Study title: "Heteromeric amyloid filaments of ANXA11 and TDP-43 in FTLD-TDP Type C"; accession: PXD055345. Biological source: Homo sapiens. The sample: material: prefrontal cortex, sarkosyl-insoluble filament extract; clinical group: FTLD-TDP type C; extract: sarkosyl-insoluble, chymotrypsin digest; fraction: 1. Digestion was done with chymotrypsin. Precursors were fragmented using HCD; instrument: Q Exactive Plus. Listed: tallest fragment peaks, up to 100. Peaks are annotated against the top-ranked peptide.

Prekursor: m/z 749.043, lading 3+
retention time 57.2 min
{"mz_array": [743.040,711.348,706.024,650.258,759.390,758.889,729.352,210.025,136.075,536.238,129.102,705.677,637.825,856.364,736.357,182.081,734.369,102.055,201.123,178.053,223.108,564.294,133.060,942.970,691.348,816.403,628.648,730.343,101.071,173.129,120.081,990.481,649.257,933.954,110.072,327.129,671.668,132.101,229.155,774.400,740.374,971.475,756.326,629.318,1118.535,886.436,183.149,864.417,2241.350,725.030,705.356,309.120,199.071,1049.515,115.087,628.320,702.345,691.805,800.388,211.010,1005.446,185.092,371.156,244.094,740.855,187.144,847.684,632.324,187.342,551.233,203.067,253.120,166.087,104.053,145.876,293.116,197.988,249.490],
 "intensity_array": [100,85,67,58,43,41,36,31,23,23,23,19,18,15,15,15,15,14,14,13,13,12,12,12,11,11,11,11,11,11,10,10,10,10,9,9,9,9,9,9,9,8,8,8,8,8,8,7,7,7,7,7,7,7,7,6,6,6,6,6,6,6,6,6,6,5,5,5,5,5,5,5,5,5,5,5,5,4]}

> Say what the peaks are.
{"743.040": "p-H2O 3+", "711.348": "b6-H2O", "706.024": "y17 3+", "759.390": "y12 2+ iso1", "758.889": "y12 2+", "729.352": "b6", "637.825": "y10 2+", "736.357": "b12 2+", "102.055": "a1", "564.294": "b9 2+", "816.403": "y13 2+", "101.071": "immonium Q", "990.481": "y8", "933.954": "b15-NH3 2+", "327.129": "b3-H2O", "132.101": "y1", "774.400": "y6", "971.475": "b8", "629.318": "y5-NH3", "1118.535": "y9", "864.417": "b14 2+", "199.071": "b2-H2O", "628.320": "b10 2+", "702.345": "y11 2+", "800.388": "b13 2+"}

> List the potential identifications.
ESQLRDLERQSEQQRETL, near certain